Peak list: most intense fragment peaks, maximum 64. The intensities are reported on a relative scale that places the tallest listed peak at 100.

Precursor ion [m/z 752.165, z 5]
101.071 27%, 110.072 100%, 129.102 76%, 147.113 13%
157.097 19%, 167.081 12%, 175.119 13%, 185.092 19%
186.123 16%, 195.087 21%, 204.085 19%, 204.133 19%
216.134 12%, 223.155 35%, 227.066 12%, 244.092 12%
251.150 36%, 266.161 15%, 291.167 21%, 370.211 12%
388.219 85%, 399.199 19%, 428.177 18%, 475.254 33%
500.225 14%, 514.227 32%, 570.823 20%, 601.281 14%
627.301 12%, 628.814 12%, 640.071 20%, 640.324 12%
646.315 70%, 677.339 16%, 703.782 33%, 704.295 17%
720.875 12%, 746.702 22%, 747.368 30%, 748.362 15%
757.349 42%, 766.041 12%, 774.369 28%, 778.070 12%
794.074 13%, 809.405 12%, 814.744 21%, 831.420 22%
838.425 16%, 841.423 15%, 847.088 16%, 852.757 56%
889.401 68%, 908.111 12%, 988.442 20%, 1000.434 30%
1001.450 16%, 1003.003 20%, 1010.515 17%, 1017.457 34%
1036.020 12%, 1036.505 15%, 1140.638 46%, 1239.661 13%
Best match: SKGHFHM[Oxidation]IVIHHKGGQAHHGTQNPSQDQGNSPSGK (confidence 90%)
Modifications: oxidation on M7 | Share of listed intensity explained: 63% | Cleavages seen: 13 of 34 | Source protein: Semenogelin-2 (SEMG2, Q02383) | Position in protein: 119-153 | Organism: Homo sapiens | Observed mass: 3755.789 Da | Residues the ladder does not order: S1-K2, G3-H12, K13-Q22, P24-S25, G29-N30
Peak assignments:
101.071 27% [Q immonium], 110.072 100% [H immonium], 129.102 76% [y1-H2O], 147.113 13% [y1]
157.097 19% [internal PS-CO], 167.081 12% [internal PS-H2O], 175.119 13% [n/a], 185.092 19% [internal PS]
186.123 16% [y2-H2O], 195.087 21% [internal GH], 204.085 19% [n/a], 204.133 19% [y2]
216.134 12% [b2], 223.155 35% [internal IH-CO], 227.066 12% [n/a], 244.092 12% [internal QD]
251.150 36% [internal IH], 266.161 15% [internal HK], 291.167 21% [y3], 370.211 12% [y4-H2O]
388.219 85% [y4], 399.199 19% [n/a], 428.177 18% [internal PSQD], 475.254 33% [y5]
500.225 14% [y10-H2O++], 514.227 32% [n/a], 570.823 20% [n/a], 601.281 14% [y12++]
627.301 12% [n/a], 628.814 12% [n/a], 640.071 20% [n/a], 640.324 12% [n/a]
646.315 70% [y7], 677.339 16% [n/a], 703.782 33% [n/a], 704.295 17% [n/a]
720.875 12% [b12++], 746.702 22% [n/a], 747.368 30% [n/a], 748.362 15% [n/a]
757.349 42% [y8-NH3], 766.041 12% [n/a], 774.369 28% [y8], 778.070 12% [n/a]
794.074 13% [n/a], 809.405 12% [n/a], 814.744 21% [b22+++], 831.420 22% [n/a]
838.425 16% [n/a], 841.423 15% [n/a], 847.088 16% [n/a], 852.757 56% [b23+++]
889.401 68% [y9], 908.111 12% [n/a], 988.442 20% [n/a], 1000.434 30% [y10-NH3]
1001.450 16% [n/a], 1003.003 20% [n/a], 1010.515 17% [n/a], 1017.457 34% [y10]
1036.020 12% [n/a], 1036.505 15% [b9-NH3], 1140.638 46% [n/a], 1239.661 13% [n/a]

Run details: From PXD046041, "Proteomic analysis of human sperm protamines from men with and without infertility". Source species: Homo sapiens. Sample conditions: material: sperm; extract: acid-extracted protamines, gel bands of protamine 1 and 2. Digestion of the proteins employed trypsin. Analysis was carried out on Orbitrap Fusion Lumos.